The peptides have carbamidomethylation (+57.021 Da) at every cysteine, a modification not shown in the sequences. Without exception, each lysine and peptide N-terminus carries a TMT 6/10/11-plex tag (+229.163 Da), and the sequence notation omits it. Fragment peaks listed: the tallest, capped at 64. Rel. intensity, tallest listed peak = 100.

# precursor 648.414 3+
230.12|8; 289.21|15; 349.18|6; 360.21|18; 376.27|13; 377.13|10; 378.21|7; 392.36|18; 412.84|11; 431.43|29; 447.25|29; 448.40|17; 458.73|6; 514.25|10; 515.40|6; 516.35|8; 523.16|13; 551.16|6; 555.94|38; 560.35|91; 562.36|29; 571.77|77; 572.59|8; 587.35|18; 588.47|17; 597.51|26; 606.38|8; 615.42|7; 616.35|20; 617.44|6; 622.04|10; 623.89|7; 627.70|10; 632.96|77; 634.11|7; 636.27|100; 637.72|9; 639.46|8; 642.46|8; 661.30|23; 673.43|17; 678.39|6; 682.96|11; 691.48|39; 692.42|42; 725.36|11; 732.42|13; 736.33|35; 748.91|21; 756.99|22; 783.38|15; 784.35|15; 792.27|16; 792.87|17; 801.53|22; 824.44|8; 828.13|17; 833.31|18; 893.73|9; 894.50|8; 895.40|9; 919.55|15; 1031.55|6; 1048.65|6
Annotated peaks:
376.27: y1 +K
447.25: y2 +A
560.35: y3 +L
673.43: y4 +I
801.53: y5 +Q
458.73: y6(2+) +D
587.35: b1 +K
783.38: b3 +PV
514.25: b5(2+) +PF
571.77: b6(2+) +D
636.27: b7(2+) +Q
692.42: b8(2+) +I
748.91: b9(2+) +L
784.35: b10(2+) +A
642.46: precursor-H2O(3+)
Interpretation: KPVPFDQILAK 99%
Elemental formula: C84[13C]12H158N17[15N]3O21
Theoretical neutral mass: 1942.2224 Da
Protein match: 16S rRNA (uracil(1498)-N(3))-methyltransferase (PAPYR_1852, A0ABQ8UVY9)
Taxon: Paratrimastix pyriformis
Neutral mass: 1942.220 Da
Residues whose order the peaks leave open: P2-V3, P4-F5

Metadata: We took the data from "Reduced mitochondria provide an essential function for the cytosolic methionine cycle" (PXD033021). Material from Paratrimastix pyriformis was analysed. Experimental condition: material: cells; tmt channels: differential centrifugation subcellular fractions (LOPIT). For digestion, trypsin was used. Fragment spectra were generated by CID and measured on Orbitrap Fusion. Fragment m/z values are accurate only to about 0.5.